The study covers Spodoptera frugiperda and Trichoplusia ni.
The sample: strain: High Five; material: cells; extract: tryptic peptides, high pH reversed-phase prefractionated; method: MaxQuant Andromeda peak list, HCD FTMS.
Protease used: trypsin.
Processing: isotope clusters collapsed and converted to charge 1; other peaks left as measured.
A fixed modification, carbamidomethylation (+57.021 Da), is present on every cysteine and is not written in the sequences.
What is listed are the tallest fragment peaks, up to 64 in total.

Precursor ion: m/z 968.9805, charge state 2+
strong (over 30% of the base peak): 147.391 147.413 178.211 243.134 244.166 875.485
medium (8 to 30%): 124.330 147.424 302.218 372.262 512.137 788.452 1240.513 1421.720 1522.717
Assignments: 244.17 y2, 372.26 y3, 788.45 y7, 875.49 y8, 243.13 b2
Peptide: IETATSNDMVSTESVKPK, very likely, 90%
PTMs: none
Calculated mass: 1935.9459 Da
Backbone bonds with an ion: 5 of 17
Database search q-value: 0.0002
Observed mass: 1935.946 Da